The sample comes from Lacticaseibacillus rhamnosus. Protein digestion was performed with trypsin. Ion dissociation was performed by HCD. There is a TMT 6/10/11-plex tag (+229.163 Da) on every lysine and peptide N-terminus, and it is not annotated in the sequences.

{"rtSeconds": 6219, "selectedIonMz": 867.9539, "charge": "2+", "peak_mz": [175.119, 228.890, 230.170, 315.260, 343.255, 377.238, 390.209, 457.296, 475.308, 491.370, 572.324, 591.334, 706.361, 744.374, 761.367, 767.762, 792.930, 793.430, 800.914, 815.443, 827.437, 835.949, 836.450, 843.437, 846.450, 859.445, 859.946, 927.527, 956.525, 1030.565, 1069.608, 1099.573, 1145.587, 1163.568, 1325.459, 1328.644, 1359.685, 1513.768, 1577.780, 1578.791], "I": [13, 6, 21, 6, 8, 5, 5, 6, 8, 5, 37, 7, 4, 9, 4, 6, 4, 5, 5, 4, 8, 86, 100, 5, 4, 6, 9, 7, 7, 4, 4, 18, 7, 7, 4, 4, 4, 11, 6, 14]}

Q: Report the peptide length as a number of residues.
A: The peptide has 13 residues.

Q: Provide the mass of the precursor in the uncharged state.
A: The m/z less the proton mass (1.00728), all multiplied by 2, is 1733.893 Da.

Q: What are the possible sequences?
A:
#1 LNDGDVLLM(ox)ENTR	99%

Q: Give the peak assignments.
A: {"836.45": "prec-64^2 13C", "835.95": "prec-64^2", "572.32": "b3", "230.17": "tag ion", "1099.57": "y10-64", "175.12": "y1", "744.37": "b5", "343.26": "b1", "927.53": "y8-64", "1163.57": "y10", "956.53": "b7", "315.26": "a1", "457.30": "b2", "843.44": "b6", "390.21": "y3", "1069.61": "b8", "761.37": "y6-18", "1328.64": "y12-64", "815.44": "a6"}

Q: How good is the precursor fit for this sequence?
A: The calculated m/z comes out at 867.9483, for an error of +6.4 ppm.

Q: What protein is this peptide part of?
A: Phosphoglycerate kinase (pgk, A0A0E3D3P6), residues 107 to 119.

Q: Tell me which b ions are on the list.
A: b1, b2, b3, b5, b6, b7 and b8.

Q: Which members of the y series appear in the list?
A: y1, y3 and y10.